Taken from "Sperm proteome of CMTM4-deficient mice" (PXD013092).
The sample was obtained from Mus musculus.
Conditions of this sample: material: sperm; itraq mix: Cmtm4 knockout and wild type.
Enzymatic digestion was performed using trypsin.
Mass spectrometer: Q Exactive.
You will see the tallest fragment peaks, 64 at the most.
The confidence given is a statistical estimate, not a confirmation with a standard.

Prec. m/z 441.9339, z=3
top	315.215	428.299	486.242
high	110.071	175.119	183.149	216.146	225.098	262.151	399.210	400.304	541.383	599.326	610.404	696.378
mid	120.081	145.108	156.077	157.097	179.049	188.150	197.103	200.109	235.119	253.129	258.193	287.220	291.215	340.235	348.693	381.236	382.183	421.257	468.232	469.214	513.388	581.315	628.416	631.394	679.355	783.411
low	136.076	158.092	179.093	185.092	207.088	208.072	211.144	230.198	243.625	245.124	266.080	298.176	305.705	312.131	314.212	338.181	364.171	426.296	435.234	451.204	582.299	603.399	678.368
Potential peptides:
1. [iTRAQ4plex]-AVLLSPLSHSR, probability 0.99
Chemical formula: C56[13C]3H102N17[15N]O16
Precursor mass error: +0.5 ppm
Matched intensity: 86%
Bonds covered: 10 of 10
Order taken from the database: none
What each peak is:
ion	m/z
immonium H	110.071
tag ion	145.108
int SP-CO	157.097
y1-NH3+	158.092
y1+	175.119
int PL-CO	183.149
int SP	185.092
a1+	188.150
int SH-CO	197.103
y3++	200.109
int SH-H2O	207.088
int PL	211.144
b1+	216.146
int SH	225.098
y4++	243.625
y2-NH3+	245.124
y2+	262.151
a2+	287.220
int LSP	298.176
int SHS	312.131
b2+	315.215
int LSH	338.181
y6++	348.693
y3-NH3+	382.183
y3+	399.210
a3+	400.304
b3+	428.299
int PLSH	435.234
y4-H2O+	468.232
y4-NH3+	469.214
y4+	486.242
a4+	513.388
b4+	541.383
y5-H2O+	581.315
y5-NH3+	582.299
y5+	599.326
b5-H2O+	610.404
b5+	628.416
y6-H2O+	678.368
y6-NH3+	679.355
y6+	696.378
y7+	783.411